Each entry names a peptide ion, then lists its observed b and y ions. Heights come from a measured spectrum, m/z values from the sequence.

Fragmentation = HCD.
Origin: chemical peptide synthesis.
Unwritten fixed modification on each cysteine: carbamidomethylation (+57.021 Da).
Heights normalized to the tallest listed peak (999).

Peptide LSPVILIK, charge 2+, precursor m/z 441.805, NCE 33
147.1128, 330 y1
201.1234, 350 b2
260.1969, 230 y2
341.7467, 999 y6++
373.2809, 250 y3
385.2627, 30 y7++
397.2445, 90 b4
486.3650, 569 y4
510.3286, 110 b5
585.4334, 350 y5
623.4127, 30 b6
682.4861, 709 y6
769.5182, 190 y7

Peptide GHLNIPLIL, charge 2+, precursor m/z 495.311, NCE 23
132.1019, 110 y1
245.1860, 310 y2
308.1717, 20 b3
316.6794, 200 b6++
373.2214, 120 b7++
422.2146, 30 b4
429.7634, 110 b8++
455.3228, 110 y4
535.2987, 310 b5
632.3515, 40 b6
745.4355, 999 b7
858.5196, 200 b8

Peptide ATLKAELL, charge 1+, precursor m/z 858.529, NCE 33
173.0921, 130 b2
245.1860, 40 y2
286.1761, 60 b3
414.2711, 340 b4
485.3082, 829 b5
573.3607, 390 y5
614.3508, 999 b6
686.4447, 140 y6
727.4349, 609 b7

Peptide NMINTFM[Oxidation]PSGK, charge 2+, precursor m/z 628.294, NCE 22
204.1343, 40 y2
246.0907, 689 b2
291.1663, 10 y3
359.1747, 539 b3
388.2191, 370 y4
449.2104, 10 y8++
473.2177, 60 b4
505.7524, 140 y9++
535.2545, 100 y5
571.2726, 80 y10++
574.2654, 70 b5
682.3229, 180 y6
721.3338, 20 b6
783.3705, 220 y7
868.3692, 80 b7
897.4135, 999 y8
1010.4976, 689 y9
1052.4540, 10 b9

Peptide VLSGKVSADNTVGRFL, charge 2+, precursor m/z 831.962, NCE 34
132.1019, 10 y1
213.1598, 260 b2
279.1703, 20 y2
300.1918, 70 b3
357.2133, 40 b4
435.2714, 30 y3
485.3082, 160 b5
492.2929, 160 y4
584.3766, 190 b6
591.3613, 80 y5
653.8593, 70 y12++
671.4086, 30 b7
682.3701, 60 y13++
692.4090, 70 y6
692.8808, 20 b14++
725.8860, 160 y14++
782.4281, 60 y15++
806.4519, 470 y7
857.4727, 20 b9
921.4789, 190 y8
992.5160, 220 y9
1079.5480, 999 y10
1178.6165, 589 y11
1306.7114, 50 y12
1363.7328, 90 y13
1450.7649, 230 y14
1563.8489, 20 y15

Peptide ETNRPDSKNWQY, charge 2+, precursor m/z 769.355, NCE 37
182.0812, 140 y1
231.0975, 50 b2
310.1397, 70 y2
501.2416, 360 b4
521.7493, 180 b9++
597.2885, 30 y9++
598.2944, 40 b5
614.7889, 120 b10++
713.3213, 999 b6
800.3533, 190 b7
928.4483, 430 b8
1042.4912, 440 b9
1228.5706, 70 b10

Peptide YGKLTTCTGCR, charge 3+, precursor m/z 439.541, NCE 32
175.1190, 162 y1
221.0921, 50 b2
247.1130, 37 y4++
327.1283, 12 y5++
335.1496, 100 y2
349.1870, 62 b3
392.1711, 674 y3
462.2711, 75 b4
493.2188, 999 y4
548.7655, 37 y9++
563.3188, 87 b5
577.2762, 125 y10++
653.2494, 524 y5
664.3665, 75 b6
754.2971, 187 y6
855.3447, 312 y7
968.4288, 225 y8

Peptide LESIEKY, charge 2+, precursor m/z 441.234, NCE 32
182.0812, 290 y1
243.1339, 709 b2
310.1761, 839 y2
330.1660, 340 b3
439.2187, 450 y3
552.3028, 100 y4
639.3348, 999 y5
768.3774, 420 y6

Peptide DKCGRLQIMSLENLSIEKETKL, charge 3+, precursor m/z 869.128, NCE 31
132.1019, 77 y1
244.1292, 77 b2
260.1969, 307 y2
361.2445, 307 y3
404.1598, 154 b3
429.7162, 307 b7++
474.2740, 154 y8++
486.2582, 384 b8++
490.2871, 154 y4
551.7784, 307 b9++
595.2944, 538 b10++
618.3821, 384 y5
651.8365, 307 b11++
652.3588, 307 y11++
716.3578, 692 b12++
747.4247, 384 y6
773.3793, 615 b13++
829.9213, 461 b14++
858.4250, 230 b7
873.4373, 230 b15++
947.5408, 999 y8
971.5091, 384 b8
1060.6249, 154 y9
1102.5496, 307 b9
1123.0693, 154 b19++
1173.5933, 230 b20++
1174.6677, 307 y10